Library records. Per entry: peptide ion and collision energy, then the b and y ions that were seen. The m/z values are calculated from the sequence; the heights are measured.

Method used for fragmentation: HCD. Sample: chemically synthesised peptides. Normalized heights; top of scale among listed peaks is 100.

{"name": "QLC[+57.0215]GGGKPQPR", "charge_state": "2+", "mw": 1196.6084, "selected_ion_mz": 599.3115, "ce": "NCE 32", "MZ": [242.1499, 272.1717, 402.1806, 478.7402, 497.2831, 535.2822, 682.3995, 739.4210, 796.4424, 956.4731], "relInt": [19, 33, 13, 64, 100, 16, 16, 19, 65, 89], "ion": ["b2", "y2", "b3", "y9²⁺", "y4", "y10²⁺", "y6", "y7", "y8", "y9"]}

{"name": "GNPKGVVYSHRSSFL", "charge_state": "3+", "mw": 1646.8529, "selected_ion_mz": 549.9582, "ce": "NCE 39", "MZ": [132.1019, 172.0717, 269.1244, 279.1703, 373.7008, 417.2169, 454.2408, 498.7485, 548.2827, 553.3093, 609.3355, 626.3276, 641.8362, 652.3777, 690.3751, 738.9016, 746.3944, 833.4265, 996.4897, 1095.5582, 1194.6266, 1251.6481], "relInt": [66, 46, 10, 14, 15, 15, 18, 13, 10, 45, 40, 19, 6, 20, 24, 11, 69, 100, 99, 46, 11, 35], "ion": ["y1", "b2", "b3", "y2", "y6²⁺", "y7²⁺", "b5", "y8²⁺", "y9²⁺", "b6", "y5", "y11²⁺", "b12²⁺", "b7", "y12²⁺", "y13²⁺", "y6", "y7", "y8", "y9", "y10", "y11"]}

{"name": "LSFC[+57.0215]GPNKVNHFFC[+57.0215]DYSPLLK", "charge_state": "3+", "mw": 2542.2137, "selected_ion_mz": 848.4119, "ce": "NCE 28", "MZ": [147.1128, 201.1234, 260.1969, 470.3337, 557.3657, 627.8060, 701.3403, 713.8448, 720.4291, 770.8663, 820.4005, 989.9958, 995.4866, 1018.5065, 1037.4509, 1098.5219, 1117.5459, 1142.5551, 1289.6234], "relInt": [48, 34, 33, 41, 16, 37, 29, 25, 33, 18, 44, 23, 41, 45, 24, 33, 31, 100, 24], "ion": ["y1", "b2", "y2", "y4", "y5", "b11²⁺", "b12²⁺", "y11²⁺", "y6", "y12²⁺", "y13²⁺", "y16²⁺", "y8", "y17²⁺", "b17²⁺", "y18²⁺", "b10", "y9", "y10"]}